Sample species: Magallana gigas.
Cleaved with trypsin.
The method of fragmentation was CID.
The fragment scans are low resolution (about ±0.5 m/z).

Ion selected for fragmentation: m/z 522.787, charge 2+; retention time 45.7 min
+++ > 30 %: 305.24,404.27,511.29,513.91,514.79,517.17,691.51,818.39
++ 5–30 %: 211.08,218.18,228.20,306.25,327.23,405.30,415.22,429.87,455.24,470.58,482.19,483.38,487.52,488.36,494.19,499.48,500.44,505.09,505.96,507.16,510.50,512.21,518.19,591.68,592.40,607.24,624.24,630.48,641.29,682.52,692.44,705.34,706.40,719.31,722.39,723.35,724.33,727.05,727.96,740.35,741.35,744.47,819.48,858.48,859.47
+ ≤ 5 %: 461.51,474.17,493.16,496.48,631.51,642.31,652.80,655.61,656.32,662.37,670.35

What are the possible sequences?
ADNNLLVSAK
Confidence: 99%

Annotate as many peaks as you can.
218.18 (y2), 305.24 (y3), 404.27 (y4), 517.17 (y5), 630.48 (y6), 744.47 (y7), 858.48 (y8), 429.87 (y8²⁺), 487.52 (y9²⁺), 415.22 (b4), 641.29 (b6), 740.35 (b7), 624.24 (b6-NH3), 722.39 (b7-H2O), 723.35 (b7-NH3), 513.91 (precursor-H2O²⁺), 405.30 (y4 isotope), 518.19 (y5 isotope), 631.51 (y6 isotope), 642.31 (b6 isotope), 724.33 (b7-NH3 isotope), 741.35 (b7 isotope), 859.47 (y8 isotope)

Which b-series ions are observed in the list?
b4, b6 and b7.